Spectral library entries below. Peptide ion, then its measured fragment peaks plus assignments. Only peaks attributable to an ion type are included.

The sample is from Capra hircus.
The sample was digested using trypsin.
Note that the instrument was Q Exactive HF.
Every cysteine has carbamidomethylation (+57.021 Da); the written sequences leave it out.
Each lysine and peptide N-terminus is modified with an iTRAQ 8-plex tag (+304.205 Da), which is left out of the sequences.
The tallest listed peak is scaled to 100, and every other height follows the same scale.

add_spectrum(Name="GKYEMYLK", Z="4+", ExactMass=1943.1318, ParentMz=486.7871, mz_values=[102.055, 104.053, 136.076, 305.208, 362.231, 397.768, 451.315, 479.298, 543.821, 544.321, 564.402, 609.341], intensity_values=[38, 21, 100, 15, 7, 44, 68, 19, 45, 48, 11, 6], ion=["E immonium", "M immonium", "Y immonium", "tag ion", "b1", "b2²⁺", "y1", "b3²⁺", "b4²⁺", "b4²⁺ M+1", "y2", "b5²⁺"])
Probability correct: 0.99

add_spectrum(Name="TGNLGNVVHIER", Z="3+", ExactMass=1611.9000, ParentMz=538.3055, mz_values=[110.071, 112.087, 158.092, 171.113, 172.072, 175.119, 186.124, 209.140, 214.117, 223.157, 237.134, 251.151, 271.140, 277.656, 287.135, 304.161, 327.190, 336.203, 350.219, 362.182, 380.194, 400.219, 406.256, 417.246, 445.268, 450.243, 463.278, 532.299, 549.324, 554.304, 559.311, 577.320, 636.346, 653.373, 662.409, 690.407, 730.392, 747.424, 752.440, 833.477, 843.454, 844.443, 849.462, 861.469, 866.478, 906.486, 923.503, 932.548, 960.538, 1036.573], intensity_values=[63, 5, 4, 3, 14, 47, 5, 4, 2, 21, 18, 19, 4, 31, 5, 15, 4, 5, 4, 5, 3, 4, 18, 27, 5, 3, 21, 3, 10, 53, 4, 100, 4, 40, 6, 11, 3, 21, 12, 3, 3, 8, 3, 30, 9, 5, 17, 2, 5, 2], ion=["H immonium", "R-NH3 immonium", "y1-NH3", "int(LG)", "int(GN)", "y1", "int(NV-CO)", "int(VH-CO)", "int(NV)", "int(HI-CO)", "int(VH)", "int(HI)", "int(GNV)", "y4²⁺", "y2-NH3", "y2", "y5²⁺", "int(VVH)", "int(VHI)", "int(HIE-H2O)", "int(HIE)", "y3-NH3", "b1", "y3", "b2-H2O", "int(NVVH)", "b2", "precursor-H2O³⁺", "a3", "y4", "b3-H2O", "b3", "y5-NH3", "y5", "a4", "b4", "b5-NH3", "b5", "y6", "a6", "b6-H2O", "b6-NH3", "y7-NH3", "b6", "y7", "y8-NH3", "y8", "a7", "b7", "y9"])
Probability correct: 0.99

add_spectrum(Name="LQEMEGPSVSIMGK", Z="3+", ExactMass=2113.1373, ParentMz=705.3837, mz_values=[101.071, 102.055, 104.053, 224.103, 242.114, 318.112, 371.192, 390.295, 418.293, 451.313, 508.336, 518.357, 546.353, 639.377, 647.401, 675.393, 752.464, 778.438, 806.434, 839.490, 907.482, 935.477, 974.485, 992.499, 1158.574, 1176.585, 1344.660, 1362.691], intensity_values=[6, 19, 51, 56, 19, 5, 8, 11, 70, 30, 100, 8, 51, 86, 13, 96, 20, 13, 64, 35, 15, 94, 9, 98, 43, 18, 21, 5], ion=["Q immonium", "E immonium", "M immonium", "int(GPS-H2O)", "int(GPS)", "int(MEG)", "int(PSVS)", "a1", "b1", "y1", "y2", "a2", "b2", "y3", "a3", "b3", "y4", "a4", "b4", "y5", "a5", "b5", "b6-H2O", "b6", "b8-H2O", "b8", "b10-H2O", "b10"])
Probability correct: 0.99

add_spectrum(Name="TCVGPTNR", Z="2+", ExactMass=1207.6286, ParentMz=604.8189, mz_values=[112.087, 158.093, 175.119, 272.134, 289.163, 470.238, 527.259, 544.284, 566.285, 643.356, 665.359, 722.376, 803.382], intensity_values=[29, 34, 100, 40, 23, 47, 53, 93, 52, 43, 26, 22, 59], ion=["R-NH3 immonium", "y1-NH3", "y1", "y2-NH3", "y2", "y4-NH3", "y5-NH3", "y5", "b2", "y6", "b3", "b4", "y7"])
Probability correct: 0.99